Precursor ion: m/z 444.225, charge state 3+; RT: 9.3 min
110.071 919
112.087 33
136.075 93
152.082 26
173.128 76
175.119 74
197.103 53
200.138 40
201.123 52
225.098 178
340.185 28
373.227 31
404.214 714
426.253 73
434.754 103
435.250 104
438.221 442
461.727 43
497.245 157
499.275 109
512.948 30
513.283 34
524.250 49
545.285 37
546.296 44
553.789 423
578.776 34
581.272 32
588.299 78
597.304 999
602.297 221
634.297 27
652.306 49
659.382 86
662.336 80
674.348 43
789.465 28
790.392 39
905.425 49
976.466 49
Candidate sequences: {"HSLADGAYGQRR": "very strong"}
Mods: none
Explained intensity: 84%
Backbone bonds with an ion: 8 of 11
Protein's organism: Akkermansia muciniphila
Neutral mass: 1329.653 Da
Order not shown by the fragments: Y8-R11
Identified fragments: 110.07 (immonium H), 112.09 (immonium R-NH3), 136.08 (immonium Y), 173.13 (int(SL-CO)), 175.12 (y1), 197.10 (a2), 201.12 (int(SL)), 225.10 (b2), 340.19 (y5++), 404.21 (y7++), 438.22 (precursor-H2O+++), 461.73 (y8++), 497.25 (y9++), 499.28 (y4-NH3), 524.25 (b5), 553.79 (y10++), 578.78 (b11++), 581.27 (b6), 588.30 (y11-H2O++), 597.30 (y11++), 634.30 (b7-H2O), 652.31 (b7), 662.34 (y5-NH3), 790.39 (y7-NH3), 905.43 (y8-NH3), 976.47 (y9-NH3)

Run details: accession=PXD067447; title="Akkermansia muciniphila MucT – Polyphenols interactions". The sample comes from Akkermansia muciniphila ATCC BAA-835. Experimental condition: strain: MucT (ATCC BAA-835); material: cells; medium: basal medium; treatment: vehicle control; time: 12 h. Protease: trypsin. Spectra were recorded on Orbitrap Exploris 480 using HCD fragmentation.